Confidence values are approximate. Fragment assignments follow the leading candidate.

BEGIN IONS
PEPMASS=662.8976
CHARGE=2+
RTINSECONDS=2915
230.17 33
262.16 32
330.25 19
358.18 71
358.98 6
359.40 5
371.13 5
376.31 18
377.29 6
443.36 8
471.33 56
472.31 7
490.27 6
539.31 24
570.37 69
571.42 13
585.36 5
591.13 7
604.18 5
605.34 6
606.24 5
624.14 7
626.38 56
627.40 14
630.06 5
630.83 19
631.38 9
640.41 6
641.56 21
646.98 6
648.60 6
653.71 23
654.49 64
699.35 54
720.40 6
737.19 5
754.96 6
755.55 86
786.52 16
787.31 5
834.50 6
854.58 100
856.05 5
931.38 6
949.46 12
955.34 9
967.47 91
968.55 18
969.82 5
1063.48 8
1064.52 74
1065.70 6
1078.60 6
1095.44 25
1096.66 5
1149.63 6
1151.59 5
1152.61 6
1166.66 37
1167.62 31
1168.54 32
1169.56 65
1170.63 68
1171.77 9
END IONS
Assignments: 376.31 -> y1 +K[TMT6plex], 539.31 -> y2 +Y, 626.38 -> y3 +S, 755.55 -> y4 +E, 854.58 -> y5 +V, 967.47 -> y6 +L, 358.18 -> b1 +[TMT6plex]-Q, 471.33 -> b2 +L, 570.37 -> b3 +V, 699.35 -> b4 +E, 786.52 -> b5 +S, 949.46 -> b6 +Y, 330.25 -> a1, 443.36 -> a2, 653.71 -> prec-H2O^2+, 377.29 -> y1 M+1, 472.31 -> b2 M+1, 571.42 -> b3 M+1, 627.40 -> y3 M+1, 968.55 -> y6 M+1
Top candidate: [TMT6plex]-QLVESYK[TMT6plex]
Assignment confidence: very strong, 99%
PTMs: a TMT 6/10/11-plex tag on the N-terminus and a TMT 6/10/11-plex tag on K7 | Formula: C55[13C]8H103N11[15N]2O17 | Calculated monoisotopic mass: 1323.7804 Da | Source protein: assimilatory sulfite reductase (ferredoxin) (sir, B1X440) | Position in protein: 403-409 | Order taken from the database: none

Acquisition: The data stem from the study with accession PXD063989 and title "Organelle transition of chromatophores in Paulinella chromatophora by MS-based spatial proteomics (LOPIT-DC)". Derived from Paulinella chromatophora. Experimental condition: material: cells; channels: 10 differential centrifugation fractions plus whole cell lysate. The peptides come from proteins digested with trypsin. How were the spectra acquired? On Orbitrap Fusion Lumos, using CID. Fragments were measured at unit resolution, so match them within 0.5 m/z.